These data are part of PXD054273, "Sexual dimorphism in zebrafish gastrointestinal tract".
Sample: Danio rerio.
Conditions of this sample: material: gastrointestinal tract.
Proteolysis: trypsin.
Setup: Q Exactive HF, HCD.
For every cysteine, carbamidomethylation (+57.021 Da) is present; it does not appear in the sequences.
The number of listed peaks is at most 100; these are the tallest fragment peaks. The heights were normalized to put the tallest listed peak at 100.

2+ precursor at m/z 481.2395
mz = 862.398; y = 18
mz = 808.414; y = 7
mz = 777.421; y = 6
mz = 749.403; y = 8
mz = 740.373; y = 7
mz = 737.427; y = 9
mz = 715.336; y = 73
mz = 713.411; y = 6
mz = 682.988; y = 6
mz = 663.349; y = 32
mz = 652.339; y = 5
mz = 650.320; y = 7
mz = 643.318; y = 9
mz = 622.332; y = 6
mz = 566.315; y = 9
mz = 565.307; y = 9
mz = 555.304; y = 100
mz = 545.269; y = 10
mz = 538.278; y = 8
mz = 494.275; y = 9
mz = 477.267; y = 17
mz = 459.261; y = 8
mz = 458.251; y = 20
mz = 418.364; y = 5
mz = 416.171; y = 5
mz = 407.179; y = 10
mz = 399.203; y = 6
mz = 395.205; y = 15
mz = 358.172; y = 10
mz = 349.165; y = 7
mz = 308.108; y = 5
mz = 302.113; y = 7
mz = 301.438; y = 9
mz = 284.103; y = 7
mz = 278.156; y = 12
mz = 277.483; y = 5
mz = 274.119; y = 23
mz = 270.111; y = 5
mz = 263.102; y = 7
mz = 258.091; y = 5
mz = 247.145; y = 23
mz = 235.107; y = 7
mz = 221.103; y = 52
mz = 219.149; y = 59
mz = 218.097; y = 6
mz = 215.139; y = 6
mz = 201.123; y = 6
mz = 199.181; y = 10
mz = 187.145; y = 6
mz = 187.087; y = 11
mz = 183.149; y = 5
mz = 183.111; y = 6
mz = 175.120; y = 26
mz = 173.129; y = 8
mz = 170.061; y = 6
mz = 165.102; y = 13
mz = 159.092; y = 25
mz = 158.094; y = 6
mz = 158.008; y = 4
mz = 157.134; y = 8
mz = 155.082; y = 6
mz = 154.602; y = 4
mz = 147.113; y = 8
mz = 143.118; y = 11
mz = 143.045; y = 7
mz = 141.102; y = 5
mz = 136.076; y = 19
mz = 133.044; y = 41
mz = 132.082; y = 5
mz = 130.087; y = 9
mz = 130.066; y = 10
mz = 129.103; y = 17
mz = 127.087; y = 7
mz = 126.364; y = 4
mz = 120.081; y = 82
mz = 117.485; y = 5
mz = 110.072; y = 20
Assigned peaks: 175.120 (y1); 458.251 (y3); 555.304 (y4); 278.156 (y4 2+); 715.336 (y5); 358.172 (y5 2+); 862.398 (y6); 247.145 (b2); 407.179 (b3); 158.094 (y1-NH3); 538.278 (y4-NH3); 219.149 (a2); 258.091 (internal CP); 308.108 (internal FC); 120.081 (imm. F); 133.044 (imm. C(cam)); 159.092 (imm. W)
Sequences that fit:
#1 VFCPPWR | 99%
Modifications: only the fixed ones; Molecular formula: C46H64N12O9S; Bonds covered: 5 of 6; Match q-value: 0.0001; Order taken from the database: P5-W6